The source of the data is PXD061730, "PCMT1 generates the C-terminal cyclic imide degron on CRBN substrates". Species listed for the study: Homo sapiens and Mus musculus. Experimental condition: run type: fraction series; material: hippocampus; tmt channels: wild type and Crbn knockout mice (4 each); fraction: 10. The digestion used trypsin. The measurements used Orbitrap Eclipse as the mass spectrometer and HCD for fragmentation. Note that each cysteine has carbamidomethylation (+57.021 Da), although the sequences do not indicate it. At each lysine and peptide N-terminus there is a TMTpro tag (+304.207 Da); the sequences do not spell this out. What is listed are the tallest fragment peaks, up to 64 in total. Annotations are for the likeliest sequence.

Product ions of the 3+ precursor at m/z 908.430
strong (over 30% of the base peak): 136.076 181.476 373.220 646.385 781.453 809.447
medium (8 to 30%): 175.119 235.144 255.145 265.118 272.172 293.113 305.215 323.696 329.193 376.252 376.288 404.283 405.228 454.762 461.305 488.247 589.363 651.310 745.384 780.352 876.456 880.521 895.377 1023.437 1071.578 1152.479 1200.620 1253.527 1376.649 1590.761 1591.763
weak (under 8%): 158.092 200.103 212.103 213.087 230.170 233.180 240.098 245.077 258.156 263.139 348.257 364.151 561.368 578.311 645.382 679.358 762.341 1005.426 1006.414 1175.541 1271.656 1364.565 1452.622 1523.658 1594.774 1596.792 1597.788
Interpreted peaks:
- 136.076: imm(Y)
- 158.092: y_1-NH3
- 175.119: y_1
- 200.103: internal AQ
- 235.144: internal YV-CO
- 245.077: internal DE
- 255.145: y_2-NH3
- 263.139: internal YV
- 265.118: internal YE-CO
- 272.172: y_2
- 293.113: internal YE
- 305.215: cleaved tag
- 364.151: internal YEA
- 373.220: y_3
- 376.288: a_1
- 404.283: b_1
- 461.305: b_2
- 488.247: y_4
- 561.368: a_3
- 589.363: b_3
- 646.385: b_4
- 651.310: y_5
- 762.341: y_13++
- 780.352: y_6
- 781.453: a_5
- 809.447: b_5
- 895.377: y_7
- 1005.426: y_8-H2O
- 1006.414: y_8-NH3
- 1023.437: y_8
- 1071.578: b_7
- 1152.479: y_9
- 1200.620: b_8
- 1253.527: y_10
- 1271.656: b_9
- 1364.565: y_11-NH3
- 1452.622: y_12
- 1523.658: y_13
What it could be:
1. VGQGYVYEAAQTEQDEYDTPR (very high)
Chemical formula: C112[13C]7H176N28[15N]2O43; Calculated mass: 2722.2683 Da; Matched intensity: 75%; Source protein: Breast cancer anti-estrogen resistance protein 1 (Bcar1, Q61140)